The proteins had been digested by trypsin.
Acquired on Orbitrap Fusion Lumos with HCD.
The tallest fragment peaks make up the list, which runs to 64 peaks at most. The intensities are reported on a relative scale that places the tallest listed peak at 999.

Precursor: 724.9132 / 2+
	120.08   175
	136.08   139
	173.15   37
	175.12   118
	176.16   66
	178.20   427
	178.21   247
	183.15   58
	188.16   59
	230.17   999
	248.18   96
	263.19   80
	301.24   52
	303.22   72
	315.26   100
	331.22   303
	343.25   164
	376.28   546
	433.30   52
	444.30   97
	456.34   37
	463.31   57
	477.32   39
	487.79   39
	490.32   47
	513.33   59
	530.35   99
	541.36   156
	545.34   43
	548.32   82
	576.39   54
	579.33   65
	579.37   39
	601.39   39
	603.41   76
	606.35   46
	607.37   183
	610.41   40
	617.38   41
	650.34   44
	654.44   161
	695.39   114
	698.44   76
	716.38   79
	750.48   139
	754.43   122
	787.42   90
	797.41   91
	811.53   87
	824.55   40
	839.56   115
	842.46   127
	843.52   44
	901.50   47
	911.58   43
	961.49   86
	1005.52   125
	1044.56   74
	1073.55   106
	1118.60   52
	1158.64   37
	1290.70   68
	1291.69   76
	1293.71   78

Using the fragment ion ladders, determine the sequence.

The precursor m/z of 724.9132 at charge 2+ translates to a neutral mass of 1447.812 Da.

The y-ion series, read from the C-terminus, with a start of 19.018 (water plus a proton):
y1 376.28: +357.26 = K(+229.16)
y3 548.32: +172.04 = a gap that may be D + G (this step gives no order)
y4 695.39: +147.07 = F
y5 842.46: +147.07 = F
y6 1005.52: +163.06 = Y
y7 1118.60: +113.08 = L/I
Interval from the last y ion to the full peptide (MH+): 330.22 = T with the terminal +229.16

Reading from the N-terminal end, the b series starts at a proton (1.007):
b1 331.22: +330.21 = T with the terminal +229.16
b2 444.30: +113.08 = L/I
b3 607.37: +163.07 = Y
b4 754.43: +147.06 = F
b5 901.50: +147.07 = F
b7 1073.55: +172.05 = a gap that may be D + G (this step gives no order)
Interval from the last b ion to the full peptide (MH+ less H2O): 357.26 = K(+229.16)

These steps get as far as [+229.1629]-TLYFF[gap 172.05]K[+229.1629], leaving the gaps open. Any L could be I.

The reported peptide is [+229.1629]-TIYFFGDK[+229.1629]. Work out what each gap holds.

GD accounts for the 172.05 gap (calc. 172.048).
Calculated mass 1447.812 Da; observed 1447.812 Da.

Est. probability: 99%
Fragment matches:
ion	m/z
y1	376.28
y3	548.32
y4	695.39
y5	842.46
y6	1005.52
y7	1118.60
b1	331.22
b2	444.30
b3	607.37
b4	754.43
b5	901.50
b7	1073.55
a1	303.22
a3	579.37
Imm-F	120.08
Imm-Y	136.08
intact tag	230.17
Probable second peptide in the scan: [+229.1629]-LFIFHSSLPTAEAPGK[+229.1629]/3 at m/z 725.09, with y2 433.30, b2 490.32, y3 530.35, y4 601.39, b3 603.41, b4 750.48